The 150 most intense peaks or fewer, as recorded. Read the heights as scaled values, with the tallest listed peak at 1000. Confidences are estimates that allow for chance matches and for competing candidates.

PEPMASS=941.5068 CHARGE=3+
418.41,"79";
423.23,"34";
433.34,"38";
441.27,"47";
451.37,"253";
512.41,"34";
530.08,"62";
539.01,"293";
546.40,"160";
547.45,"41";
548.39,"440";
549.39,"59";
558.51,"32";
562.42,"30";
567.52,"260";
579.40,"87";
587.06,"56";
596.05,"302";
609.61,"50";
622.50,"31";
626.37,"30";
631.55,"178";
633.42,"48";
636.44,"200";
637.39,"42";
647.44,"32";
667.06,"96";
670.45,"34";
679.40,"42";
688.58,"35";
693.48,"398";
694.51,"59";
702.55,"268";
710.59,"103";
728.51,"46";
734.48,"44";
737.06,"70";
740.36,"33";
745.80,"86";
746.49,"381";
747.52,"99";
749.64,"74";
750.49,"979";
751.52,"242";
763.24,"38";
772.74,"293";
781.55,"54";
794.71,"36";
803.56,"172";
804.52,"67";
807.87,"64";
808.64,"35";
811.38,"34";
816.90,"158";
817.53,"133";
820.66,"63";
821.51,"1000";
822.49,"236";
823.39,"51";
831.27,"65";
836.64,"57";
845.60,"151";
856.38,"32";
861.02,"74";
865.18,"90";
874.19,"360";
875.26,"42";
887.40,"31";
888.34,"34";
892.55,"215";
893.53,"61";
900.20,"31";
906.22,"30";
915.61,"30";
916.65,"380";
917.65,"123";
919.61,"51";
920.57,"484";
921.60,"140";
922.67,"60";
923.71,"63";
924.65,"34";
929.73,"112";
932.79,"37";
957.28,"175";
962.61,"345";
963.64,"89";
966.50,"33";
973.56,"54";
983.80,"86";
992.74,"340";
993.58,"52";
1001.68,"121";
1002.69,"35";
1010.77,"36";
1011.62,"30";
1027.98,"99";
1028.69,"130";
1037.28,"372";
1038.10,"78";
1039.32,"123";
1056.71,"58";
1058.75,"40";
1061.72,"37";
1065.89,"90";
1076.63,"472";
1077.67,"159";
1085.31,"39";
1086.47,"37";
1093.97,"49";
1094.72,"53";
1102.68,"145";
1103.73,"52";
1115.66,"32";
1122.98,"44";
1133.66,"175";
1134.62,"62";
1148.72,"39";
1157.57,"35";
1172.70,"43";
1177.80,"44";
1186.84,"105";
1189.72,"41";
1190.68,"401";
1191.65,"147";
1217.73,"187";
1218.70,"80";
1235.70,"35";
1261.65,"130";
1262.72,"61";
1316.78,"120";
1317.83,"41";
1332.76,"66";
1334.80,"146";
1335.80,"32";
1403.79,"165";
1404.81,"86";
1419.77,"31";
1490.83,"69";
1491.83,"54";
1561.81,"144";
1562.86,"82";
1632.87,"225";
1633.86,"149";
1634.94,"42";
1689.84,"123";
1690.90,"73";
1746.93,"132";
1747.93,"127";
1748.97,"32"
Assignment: [TMTpro]-IQSLGLGEDWSAAGGPSAAGGGQK[TMTpro]
Confidence: 0.99
Modifications: a TMTpro tag on the N-terminus and a TMTpro tag on K24
Calculated monoisotopic mass: 2821.4856 Da
Cleavages seen: 21 of 23
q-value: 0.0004
Source protein: Procollagen-lysine,2-oxoglutarate 5-dioxygenase 1 (Plod1, Q63321)
Protein positions: 55-78
Protein's organism: Rattus norvegicus
Precursor neutral mass: 2821.499 Da
Fragment annotation:
451.37 → y1+
579.40 → y2+
636.44 → y3+
693.48 → y4+
750.49 → y5+
821.51 → y6+
892.55 → y7+
1076.63 → y9+
539.01 → y9++
1133.66 → y10+
567.52 → y10++
1190.68 → y11+
596.05 → y11++
1261.65 → y12+
631.55 → y12++
1332.76 → y13+
667.06 → y13++
1419.77 → y14+
710.59 → y14++
861.02 → y16++
1039.32 → y20++
418.41 → b1+
546.40 → b2+
633.42 → b3+
746.49 → b4+
916.65 → b6+
973.56 → b7+
1102.68 → b8+
1217.73 → b9+
1403.79 → b10+
1490.83 → b11+
1561.81 → b12+
1632.87 → b13+
816.90 → b13++
1689.84 → b14+
845.60 → b14++
1746.93 → b15+
874.19 → b15++
1037.28 → b19++
1065.89 → b20++
1186.84 → b23++
433.34 → y1-H2O+
562.42 → y2-NH3+
1115.66 → y10-H2O+
1172.70 → y11-H2O+
728.51 → b4-H2O+
865.18 → b15-H2O++
957.28 → b17-H2O++
992.74 → b18-H2O++
803.56 → b5+ or y15++
1001.68 → b18++ or y19-H2O++
547.45 → b2+ isotope
637.39 → y3+ isotope
694.51 → y4+ isotope
747.52 → b4+ isotope
751.52 → y5+ isotope
822.49 → y6+ isotope
893.53 → y7+ isotope
917.65 → b6+ isotope
1077.67 → y9+ isotope
1103.73 → b8+ isotope
1134.62 → y10+ isotope
1191.65 → y11+ isotope
1218.70 → b9+ isotope
1262.72 → y12+ isotope
1404.81 → b10+ isotope
1491.83 → b11+ isotope
1562.86 → b12+ isotope
1633.86 → b13+ isotope
1690.90 → b14+ isotope
1747.93 → b15+ isotope

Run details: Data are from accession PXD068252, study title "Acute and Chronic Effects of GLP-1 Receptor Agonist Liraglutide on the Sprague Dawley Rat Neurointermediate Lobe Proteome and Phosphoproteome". The sample derives from Rattus norvegicus. The sample: material: neurointermediate lobe of pituitary; strain: Sprague Dawley; fraction: 10. Cleavage enzyme: trypsin. Which instrument and fragmentation? Orbitrap Fusion Lumos and CID. Expect fragment mass errors of up to 0.5 m/z.